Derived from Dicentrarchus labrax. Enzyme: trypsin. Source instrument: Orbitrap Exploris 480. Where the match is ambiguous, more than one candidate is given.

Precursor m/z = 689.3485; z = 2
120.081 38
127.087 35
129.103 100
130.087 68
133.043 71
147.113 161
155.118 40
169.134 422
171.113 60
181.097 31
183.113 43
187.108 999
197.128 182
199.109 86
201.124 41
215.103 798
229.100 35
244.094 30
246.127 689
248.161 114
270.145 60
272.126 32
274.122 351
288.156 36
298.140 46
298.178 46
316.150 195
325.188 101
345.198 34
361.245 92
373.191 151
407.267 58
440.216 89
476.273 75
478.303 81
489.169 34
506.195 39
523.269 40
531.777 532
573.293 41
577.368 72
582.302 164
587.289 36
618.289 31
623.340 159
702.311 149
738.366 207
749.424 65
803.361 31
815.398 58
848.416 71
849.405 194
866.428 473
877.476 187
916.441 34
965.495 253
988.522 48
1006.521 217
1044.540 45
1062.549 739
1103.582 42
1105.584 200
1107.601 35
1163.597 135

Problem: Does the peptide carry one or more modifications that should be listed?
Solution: No, none to report.

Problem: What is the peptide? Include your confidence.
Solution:
#1 DVTPVQDFDLTK | firm, 99%

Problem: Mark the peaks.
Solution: 120.081 (imm F) | 129.103 (y1-18) | 130.087 (y1-17) | 147.113 (y1) | 169.134 (int. PV-28) | 171.113 (int. TP-28) | 181.097 (int. TP-18) | 183.113 (int. VT-18) | 187.108 (a2) | 197.128 (int. PV) | 199.109 (int. TP) | 201.124 (int. VT) | 215.103 (b2) | 244.094 (int. QD) | 248.161 (y2) | 288.156 (a3) | 298.140 (b3-18) | 298.178 (int. VTP) | 316.150 (b3) | 325.188 (int. PVQ) | 361.245 (y3) | 440.216 (int. PVQD) | 476.273 (y4) | 523.269 (y9-17(2+)) | 531.777 (y9(2+)) | 573.293 (y10-18(2+)) | 582.302 (y10(2+)) | 623.340 (y5) | 702.311 (int. PVQDFD) | 738.366 (y6) | 848.416 (y7-18) | 849.405 (y7-17) | 866.428 (y7) | 965.495 (y8) | 1044.540 (y9-18) | 1062.549 (y9) | 1163.597 (y10)